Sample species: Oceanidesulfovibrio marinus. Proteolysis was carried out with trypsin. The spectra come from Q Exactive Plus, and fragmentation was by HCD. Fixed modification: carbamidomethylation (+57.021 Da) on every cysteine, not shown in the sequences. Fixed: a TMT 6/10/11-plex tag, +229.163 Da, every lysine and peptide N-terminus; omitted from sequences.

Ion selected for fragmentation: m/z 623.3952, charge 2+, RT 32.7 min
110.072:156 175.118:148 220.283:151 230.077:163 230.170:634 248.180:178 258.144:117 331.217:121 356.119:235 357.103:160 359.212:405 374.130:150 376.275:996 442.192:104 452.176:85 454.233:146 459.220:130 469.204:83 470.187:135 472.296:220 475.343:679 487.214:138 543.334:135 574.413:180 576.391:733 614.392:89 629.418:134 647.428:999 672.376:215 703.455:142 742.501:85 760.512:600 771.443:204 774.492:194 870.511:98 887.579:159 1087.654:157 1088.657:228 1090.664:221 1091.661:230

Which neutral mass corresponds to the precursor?
Evaluating 2 × (m/z − 1.00728) gives 1244.776 Da.

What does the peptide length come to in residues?
7 residues.

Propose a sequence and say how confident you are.
ELAEVVK
How sure: 0.99
Alternative assignments: n/a

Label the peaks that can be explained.
m/z 230.170: cleaved tag
m/z 331.217: a1
m/z 359.212: b1
m/z 376.275: y1
m/z 472.296: b2
m/z 475.343: y2
m/z 543.334: b3
m/z 574.413: y3
m/z 614.392: parent-H2O 2+
m/z 672.376: b4
m/z 703.455: y4
m/z 771.443: b5
m/z 774.492: y5
m/z 870.511: b6
m/z 887.579: y6